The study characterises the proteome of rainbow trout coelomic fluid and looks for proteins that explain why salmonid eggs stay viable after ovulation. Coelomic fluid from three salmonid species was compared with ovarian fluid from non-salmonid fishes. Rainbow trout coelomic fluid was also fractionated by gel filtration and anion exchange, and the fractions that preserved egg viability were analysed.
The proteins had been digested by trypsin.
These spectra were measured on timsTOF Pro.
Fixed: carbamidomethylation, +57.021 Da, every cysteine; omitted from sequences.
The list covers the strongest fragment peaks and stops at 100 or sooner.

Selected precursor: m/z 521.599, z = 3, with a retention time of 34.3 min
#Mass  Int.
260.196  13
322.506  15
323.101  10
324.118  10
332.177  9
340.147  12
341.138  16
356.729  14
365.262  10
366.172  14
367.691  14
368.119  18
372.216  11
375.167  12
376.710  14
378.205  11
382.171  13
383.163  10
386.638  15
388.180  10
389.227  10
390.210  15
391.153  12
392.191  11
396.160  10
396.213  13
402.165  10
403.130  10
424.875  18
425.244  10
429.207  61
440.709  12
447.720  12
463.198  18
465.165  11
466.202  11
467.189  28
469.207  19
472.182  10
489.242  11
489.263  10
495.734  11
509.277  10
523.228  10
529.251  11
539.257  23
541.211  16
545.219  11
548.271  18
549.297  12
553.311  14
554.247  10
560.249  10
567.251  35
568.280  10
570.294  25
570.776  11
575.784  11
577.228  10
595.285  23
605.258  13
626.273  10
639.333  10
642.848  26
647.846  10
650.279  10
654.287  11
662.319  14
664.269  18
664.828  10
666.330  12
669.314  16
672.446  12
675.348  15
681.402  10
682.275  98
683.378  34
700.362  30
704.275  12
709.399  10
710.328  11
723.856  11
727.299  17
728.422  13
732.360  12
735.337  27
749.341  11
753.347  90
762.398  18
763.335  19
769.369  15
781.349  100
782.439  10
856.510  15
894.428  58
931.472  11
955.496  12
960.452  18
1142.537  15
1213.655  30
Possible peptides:
- VDAKDDHVIM[Oxidation]YLK, 99%
Mods: oxidation on M10
Chemical formula: C69H111N17O22S
Calculated monoisotopic mass: 1561.7810 Da
Matched intensity: 25%
Backbone bonds with an ion: 7 of 12
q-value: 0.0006
Residues the ladder does not order: D2-A3, K4-H7, L12-K13
Assigned peaks:
260.196,y2
570.294,y4
683.378,y5
782.439,y6
639.333,y10²⁺
732.360,y12²⁺
781.349,b7
440.709,b8²⁺
570.776,b10²⁺
1213.655,y10-CH4SO
666.330,y11-NH3²⁺
700.362,y12-CH4SO²⁺
723.856,y12-NH3²⁺
626.273,b6-H2O
763.335,b7-H2O
382.171,b7-H2O²⁺
753.347,a7